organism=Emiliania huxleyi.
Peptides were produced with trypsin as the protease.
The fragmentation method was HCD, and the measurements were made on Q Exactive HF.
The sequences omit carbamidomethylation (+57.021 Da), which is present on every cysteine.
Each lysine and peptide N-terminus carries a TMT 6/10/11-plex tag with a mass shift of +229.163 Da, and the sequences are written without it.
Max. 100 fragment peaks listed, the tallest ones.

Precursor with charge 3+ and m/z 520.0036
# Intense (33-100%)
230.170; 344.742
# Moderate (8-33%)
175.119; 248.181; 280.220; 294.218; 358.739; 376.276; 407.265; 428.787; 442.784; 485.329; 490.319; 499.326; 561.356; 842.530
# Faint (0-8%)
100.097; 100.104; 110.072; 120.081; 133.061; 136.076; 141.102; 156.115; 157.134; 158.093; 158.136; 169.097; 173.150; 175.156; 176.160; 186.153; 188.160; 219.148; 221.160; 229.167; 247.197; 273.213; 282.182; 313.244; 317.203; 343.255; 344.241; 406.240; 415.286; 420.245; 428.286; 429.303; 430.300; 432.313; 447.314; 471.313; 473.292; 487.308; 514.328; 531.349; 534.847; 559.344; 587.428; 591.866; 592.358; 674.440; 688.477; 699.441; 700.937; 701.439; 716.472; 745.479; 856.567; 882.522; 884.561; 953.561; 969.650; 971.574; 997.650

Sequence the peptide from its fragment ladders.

Converting the precursor at m/z 520.0036 (3+) to neutral mass gives 1556.989 Da.

The y series goes from the C-terminus, and its starting value is water plus a proton (19.018):
y1 376.276: +357.258 = K(+229.16)
y2 490.319: +114.043 = N
y3 561.356: +71.037 = A
y4 674.440: +113.084 = L/I
y5 745.479: +71.039 = A
y6 842.530: +97.051 = P
y7 971.574: +129.044 = E
Remainder from the last y ion to MH+: 586.42 = K(+229.16) with the terminal +229.16

Here is the b series, read from the N-terminus and starting from a proton (1.007):
b1 587.428: +586.421 = K(+229.16) with the terminal +229.16
b2 716.472: +129.044 = E
b4 884.561: +168.089 = tentatively A + P, order unknown
b5 997.650: +113.089 = L/I
Last b ion to whole peptide (MH+, less water): 542.34 = a gap, not read here

The peptide comes out as KEPALANK, calculated mass 1556.986 Da. These steps cannot tell L from I.

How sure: near certain, 99%
Identified fragments: tag ion (230.170); b2 2+ (358.739); y3 (561.356); b4 2+ (442.784); y1 (376.276); b3 2+ (407.265); y2 (490.319); b1 2+ (294.218); y6 (842.530); b5 2+ (499.326); b1 (587.428); y4 (674.440); y2-NH3 (473.292); b2 (716.472); b4 (884.561); a4 (856.567); a5 (969.650); y7 (971.574); int(PAL) (282.182); b5 (997.650); b6 2+ (534.847); a2 (688.477); p-NH3 3+ (514.328); b2-NH3 (699.441); y7-H2O (953.561); b7 2+ (591.866); y5 (745.479)